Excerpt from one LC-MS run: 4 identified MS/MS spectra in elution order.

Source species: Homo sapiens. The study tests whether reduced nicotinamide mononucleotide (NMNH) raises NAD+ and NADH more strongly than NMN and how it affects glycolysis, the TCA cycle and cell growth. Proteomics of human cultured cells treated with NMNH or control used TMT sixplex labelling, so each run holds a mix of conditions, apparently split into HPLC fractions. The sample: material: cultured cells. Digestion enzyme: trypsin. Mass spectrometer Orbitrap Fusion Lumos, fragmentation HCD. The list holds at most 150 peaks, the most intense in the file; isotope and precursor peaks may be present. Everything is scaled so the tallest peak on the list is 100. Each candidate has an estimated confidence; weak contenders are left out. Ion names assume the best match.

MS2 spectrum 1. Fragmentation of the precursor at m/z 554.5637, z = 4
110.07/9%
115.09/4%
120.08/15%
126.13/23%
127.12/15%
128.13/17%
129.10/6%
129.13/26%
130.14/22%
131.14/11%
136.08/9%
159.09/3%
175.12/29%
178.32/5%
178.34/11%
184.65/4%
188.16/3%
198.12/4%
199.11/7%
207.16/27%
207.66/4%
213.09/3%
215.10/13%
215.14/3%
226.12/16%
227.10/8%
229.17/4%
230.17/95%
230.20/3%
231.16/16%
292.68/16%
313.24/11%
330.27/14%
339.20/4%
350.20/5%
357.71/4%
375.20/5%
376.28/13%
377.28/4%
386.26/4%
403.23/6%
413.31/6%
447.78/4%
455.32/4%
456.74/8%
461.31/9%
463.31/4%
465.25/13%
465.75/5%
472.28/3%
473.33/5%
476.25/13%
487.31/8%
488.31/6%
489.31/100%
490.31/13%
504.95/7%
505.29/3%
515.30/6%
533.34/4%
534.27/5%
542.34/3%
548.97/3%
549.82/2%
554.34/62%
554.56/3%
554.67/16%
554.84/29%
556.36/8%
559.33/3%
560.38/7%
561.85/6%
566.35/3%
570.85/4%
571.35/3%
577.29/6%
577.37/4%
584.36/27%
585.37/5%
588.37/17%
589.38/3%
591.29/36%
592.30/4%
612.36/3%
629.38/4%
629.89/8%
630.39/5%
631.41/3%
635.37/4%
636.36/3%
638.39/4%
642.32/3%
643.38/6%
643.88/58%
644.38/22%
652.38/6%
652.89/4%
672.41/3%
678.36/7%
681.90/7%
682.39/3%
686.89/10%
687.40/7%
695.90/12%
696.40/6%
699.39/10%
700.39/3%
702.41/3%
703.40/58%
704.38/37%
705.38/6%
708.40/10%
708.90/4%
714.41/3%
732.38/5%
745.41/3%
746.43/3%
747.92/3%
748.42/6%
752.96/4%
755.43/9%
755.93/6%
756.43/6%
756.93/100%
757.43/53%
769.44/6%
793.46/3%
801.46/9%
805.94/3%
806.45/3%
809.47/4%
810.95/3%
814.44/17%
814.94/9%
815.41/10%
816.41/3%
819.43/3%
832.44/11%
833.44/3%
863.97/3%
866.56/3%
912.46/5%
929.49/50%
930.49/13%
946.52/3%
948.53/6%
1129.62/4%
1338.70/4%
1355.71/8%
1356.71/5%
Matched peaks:
y1 +R: 175.12
y3 +ID: 403.23
y4 +M: 534.27
y5 +G: 591.29
y6 +L: 704.38
y7 +Q: 832.44
y10++ +EK(tmt)P: 708.40
y11++ +P: 756.93
y11+++: 504.95
y12++ +D: 814.44
y13++ +V: 863.97
b2 +K(tmt)M: 489.31
b3 +V: 588.37
b4 +D: 703.40
b6++ +PE: 465.25
b7++ +K(tmt): 643.88
y7-NH3: 815.41
y10-H2O++: 699.39
y11-NH3++: 748.42
b2-NH3: 472.28
b6-NH3++: 456.74
b7-NH3++: 635.37
a1: 330.27
a2: 461.31
a3: 560.38
p++++: 554.56
PQ-CO internal: 198.12
PE-CO internal: 199.11
DP internal: 213.09
VD internal: 215.10
PQ internal: 226.12
PE internal: 227.10
PQL internal: 339.20
K(tmt)P internal: 455.32
EK(tmt) internal: 487.31
PEK(tmt)-H2O internal: 566.35
PEK(tmt) internal: 584.36
PEK(tmt)PQ internal: 809.47
cleaved tag: 230.17
reporter ion: 126.13
reporter ion: 127.12
reporter ion: 128.13
reporter ion: 129.13
reporter ion: 130.14
reporter ion: 131.14
b6++ M+1: 465.75
b2 M+1: 490.31
y11+++ M+1: 505.29
PEK(tmt) internal M+1: 585.37
b3 M+1: 589.38
y5 M+1: 592.30
b7++ M+1: 644.38
y10++ M+1: 708.90
y11++ M+1: 757.43
y12++ M+1: 814.94
y7-NH3 M+1: 816.41
y7 M+1: 833.44
Shortlist:
- K(tmt)MVDPEK(tmt)PQLGMIDR	99%
Precursor error: -0.6 ppm | Intensity explained: 60%

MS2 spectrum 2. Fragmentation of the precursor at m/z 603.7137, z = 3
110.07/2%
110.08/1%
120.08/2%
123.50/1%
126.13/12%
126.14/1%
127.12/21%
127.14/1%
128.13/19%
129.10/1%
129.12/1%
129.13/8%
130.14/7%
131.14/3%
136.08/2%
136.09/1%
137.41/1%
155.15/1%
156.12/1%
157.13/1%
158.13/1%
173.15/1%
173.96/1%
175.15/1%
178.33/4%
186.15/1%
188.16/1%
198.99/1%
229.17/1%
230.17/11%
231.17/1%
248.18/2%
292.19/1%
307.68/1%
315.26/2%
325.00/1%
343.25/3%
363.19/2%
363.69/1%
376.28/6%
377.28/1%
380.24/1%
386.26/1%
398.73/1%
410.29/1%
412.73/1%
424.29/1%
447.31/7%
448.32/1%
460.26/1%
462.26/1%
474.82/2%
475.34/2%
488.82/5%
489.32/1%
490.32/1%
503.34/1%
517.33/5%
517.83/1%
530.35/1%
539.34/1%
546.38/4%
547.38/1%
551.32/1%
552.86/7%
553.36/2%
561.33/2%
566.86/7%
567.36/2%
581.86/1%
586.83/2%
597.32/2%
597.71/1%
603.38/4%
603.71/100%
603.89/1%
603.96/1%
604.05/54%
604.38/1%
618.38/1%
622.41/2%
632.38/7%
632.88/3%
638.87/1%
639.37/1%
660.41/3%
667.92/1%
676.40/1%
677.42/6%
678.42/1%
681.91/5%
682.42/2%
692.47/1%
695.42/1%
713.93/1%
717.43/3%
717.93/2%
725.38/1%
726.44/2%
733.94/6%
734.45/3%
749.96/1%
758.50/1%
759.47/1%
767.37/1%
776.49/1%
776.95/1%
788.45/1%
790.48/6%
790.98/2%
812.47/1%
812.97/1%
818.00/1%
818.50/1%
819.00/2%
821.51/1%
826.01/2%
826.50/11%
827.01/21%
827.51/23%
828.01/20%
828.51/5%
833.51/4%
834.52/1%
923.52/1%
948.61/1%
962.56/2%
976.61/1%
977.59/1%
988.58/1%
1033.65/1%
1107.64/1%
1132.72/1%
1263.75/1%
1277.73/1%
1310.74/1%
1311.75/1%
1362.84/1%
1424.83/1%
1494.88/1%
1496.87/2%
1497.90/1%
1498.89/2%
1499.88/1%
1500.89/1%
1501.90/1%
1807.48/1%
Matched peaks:
y1 +K(tmt): 376.28
y2 +A: 447.31
y3 +V: 546.38
y4 +M: 677.42
y5 +V: 776.49
y6 +G: 833.51
y7 +E: 962.56
y8++ +K(tmt): 660.41
y9++ +F: 733.94
b1 +(tmt)-L: 343.25
b2 +F: 490.32
b3++ +K(tmt): 424.29
b4 +E: 976.61
b4++: 488.82
b5 +G: 1033.65
b5++: 517.33
b6 +V: 1132.72
b6++: 566.86
b7 +M: 1263.75
b7++: 632.38
b8 +V: 1362.84
b8++: 681.91
b9++ +A: 717.43
y5-NH3: 759.47
y5-NH3++: 380.24
a1: 315.26
p-H2O+++: 597.71
p+++: 603.71
imm F: 120.08
cleaved tag: 230.17
reporter ion: 126.13
reporter ion: 127.12
reporter ion: 127.14
reporter ion: 128.13
reporter ion: 129.13
reporter ion: 130.14
reporter ion: 131.14
cleaved tag M+1: 231.17
y1 M+1: 377.28
y2 M+1: 448.32
b4++ M+1: 489.32
b5++ M+1: 517.83
y3 M+1: 547.38
b6++ M+1: 567.36
p+++ M+1: 604.05
p+++ M+2: 604.38
b7++ M+1: 632.88
y4 M+1: 678.42
b8++ M+1: 682.42
b9++ M+1: 717.93
y9++ M+1: 734.45
y6 M+1: 834.52
Shortlist:
- (tmt)-LFK(tmt)EGVMVAK(tmt)	99%
Precursor error: -0.5 ppm | Intensity explained: 65% | Peptide ends: one end was not made by the enzyme

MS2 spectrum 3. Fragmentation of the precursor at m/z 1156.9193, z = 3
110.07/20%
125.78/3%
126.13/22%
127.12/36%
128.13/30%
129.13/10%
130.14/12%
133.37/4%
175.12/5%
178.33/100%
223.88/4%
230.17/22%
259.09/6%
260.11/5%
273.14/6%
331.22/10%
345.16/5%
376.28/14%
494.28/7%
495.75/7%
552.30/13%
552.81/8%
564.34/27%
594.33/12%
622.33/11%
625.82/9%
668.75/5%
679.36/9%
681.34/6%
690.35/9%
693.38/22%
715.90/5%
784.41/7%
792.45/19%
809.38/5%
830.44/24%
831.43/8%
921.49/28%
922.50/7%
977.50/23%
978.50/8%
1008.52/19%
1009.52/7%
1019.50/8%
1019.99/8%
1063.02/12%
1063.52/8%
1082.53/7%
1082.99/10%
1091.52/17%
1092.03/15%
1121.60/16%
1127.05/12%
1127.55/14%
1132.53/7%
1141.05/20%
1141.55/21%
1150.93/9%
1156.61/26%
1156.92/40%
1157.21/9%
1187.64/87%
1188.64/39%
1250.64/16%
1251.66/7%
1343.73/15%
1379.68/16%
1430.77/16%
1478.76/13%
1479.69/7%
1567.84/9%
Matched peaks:
y1 +K(tmt): 376.28
y3 +GM: 564.34
y4 +E: 693.38
y5 +H: 830.44
y6 +F: 977.50
y8 +PI: 1187.64
y8++: 594.33
y10 +GV: 1343.73
y11 +S: 1430.77
y11++: 715.90
y12 +H: 1567.84
y12++: 784.41
b1 +(tmt)-T: 331.22
b2 +Y: 494.28
b3 +Q: 622.33
b4 +G: 679.36
b5 +L: 792.45
b6 +E: 921.49
b7 +S: 1008.52
b8 +L: 1121.60
b9 +E: 1250.64
b10 +E: 1379.68
b11 +V: 1478.76
b15++: 1019.50
b16++ +S: 1063.02
b17++ +G: 1091.52
b18++ +V: 1141.05
b17-H2O++: 1082.53
b17-NH3++: 1082.99
b18-NH3++: 1132.53
p-NH3+++: 1150.93
EE internal: 259.09
VC(cam) internal: 260.11
PIFHEG internal: 681.34
imm H: 110.07
cleaved tag: 230.17
reporter ion: 126.13
reporter ion: 127.12
reporter ion: 128.13
reporter ion: 129.13
reporter ion: 130.14
b6 M+1: 922.50
b7 M+1: 1009.52
b15++ M+1: 1019.99
b16++ M+1: 1063.52
b17++ M+1: 1092.03
b18++ M+1: 1141.55
y8 M+1: 1188.64
Shortlist:
- (tmt)-TYQGLESLEEVC(cam)VYHSGVPIFHEGMK(tmt) isolated at M+1	99%
Intensity explained: 71%

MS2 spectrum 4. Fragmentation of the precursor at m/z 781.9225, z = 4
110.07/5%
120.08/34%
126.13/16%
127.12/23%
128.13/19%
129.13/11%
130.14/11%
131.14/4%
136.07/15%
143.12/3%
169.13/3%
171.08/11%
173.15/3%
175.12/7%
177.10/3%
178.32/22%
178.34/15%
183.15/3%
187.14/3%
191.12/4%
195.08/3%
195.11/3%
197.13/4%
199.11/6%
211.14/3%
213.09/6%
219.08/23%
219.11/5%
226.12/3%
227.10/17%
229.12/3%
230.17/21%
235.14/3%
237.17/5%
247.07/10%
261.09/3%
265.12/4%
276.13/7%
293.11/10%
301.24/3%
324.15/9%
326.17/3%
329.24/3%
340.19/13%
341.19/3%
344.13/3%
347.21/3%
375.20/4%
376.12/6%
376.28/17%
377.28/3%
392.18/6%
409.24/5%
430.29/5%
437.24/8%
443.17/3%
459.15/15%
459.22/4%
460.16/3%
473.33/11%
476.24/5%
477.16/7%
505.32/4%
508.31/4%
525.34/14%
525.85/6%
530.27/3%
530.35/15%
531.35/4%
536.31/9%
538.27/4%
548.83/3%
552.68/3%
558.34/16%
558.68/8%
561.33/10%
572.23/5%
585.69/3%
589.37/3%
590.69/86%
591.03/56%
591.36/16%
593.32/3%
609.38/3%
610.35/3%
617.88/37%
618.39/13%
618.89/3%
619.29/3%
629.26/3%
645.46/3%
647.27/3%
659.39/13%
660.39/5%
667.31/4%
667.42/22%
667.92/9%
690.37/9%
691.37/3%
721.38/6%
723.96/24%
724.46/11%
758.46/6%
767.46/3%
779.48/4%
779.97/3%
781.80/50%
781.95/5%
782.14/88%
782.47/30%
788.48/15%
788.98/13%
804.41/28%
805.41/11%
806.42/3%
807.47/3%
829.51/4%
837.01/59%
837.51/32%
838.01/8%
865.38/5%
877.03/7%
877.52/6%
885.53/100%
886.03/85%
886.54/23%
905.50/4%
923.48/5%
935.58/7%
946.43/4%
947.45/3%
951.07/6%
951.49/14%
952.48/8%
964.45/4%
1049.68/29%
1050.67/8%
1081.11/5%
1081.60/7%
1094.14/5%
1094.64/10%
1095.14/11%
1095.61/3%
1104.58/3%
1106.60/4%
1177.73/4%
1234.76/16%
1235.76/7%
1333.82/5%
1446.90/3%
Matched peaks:
y1 +R: 175.12
y3 +LK(tmt): 645.46
y7: 1049.68
y7++: 525.34
y8 +Q: 1177.73
y8++: 589.37
y9 +G: 1234.76
y9++: 617.88
y10 +V: 1333.82
y10++: 667.42
y11 +L: 1446.90
y11++: 723.96
y12++ +E: 788.48
y13++ +P: 837.01
y13+++: 558.34
y14++ +P: 885.53
y14+++: 590.69
b2 +DM: 247.07
b3 +E: 376.12
b4 +T: 477.16
b6 +IG: 647.27
b8 +FA: 865.38
b9 +V: 964.45
y9-NH3++: 609.38
y12-H2O++: 779.48
y14-NH3++: 877.03
b4-H2O: 459.15
b5-H2O: 572.23
b6-H2O: 629.26
b9-H2O: 946.43
a2: 219.08
VP-CO internal: 169.13
FA-CO internal: 191.12
PP internal: 195.11
VP internal: 197.13
PE-CO internal: 199.11
FA internal: 219.11
QP internal: 226.12
PE internal: 227.10
EV internal: 229.12
ME internal: 261.09
YE-CO internal: 265.12
GFA internal: 276.13
YE internal: 293.11
PPE internal: 324.15
PEL internal: 340.19
GFAV internal: 375.20
VYE internal: 392.18
PPEL internal: 437.24
PPELV internal: 536.31
imm H: 110.07
imm F: 120.08
imm Y: 136.07
cleaved tag: 230.17
reporter ion: 126.13
reporter ion: 127.12
reporter ion: 128.13
reporter ion: 129.13
reporter ion: 130.14
reporter ion: 131.14
PEL internal M+1: 341.19
b4-H2O M+1: 460.16
y7++ M+1: 525.85
y13+++ M+1: 558.68
y14+++ M+1: 591.03
y14+++ M+2: 591.36
y9++ M+1: 618.39
y9++ M+2: 618.89
y10++ M+1: 667.92
y11++ M+1: 724.46
y12-H2O++ M+1: 779.97
y12++ M+1: 788.98
y13++ M+1: 837.51
y13++ M+2: 838.01
y14-NH3++ M+1: 877.52
y14++ M+1: 886.03
y14++ M+2: 886.54
y9 M+1: 1235.76
Shortlist:
- DMETIGFAVYEVPPELVGQPAVHLK(tmt)R	99%
Precursor error: -0.7 ppm | Intensity explained: 66%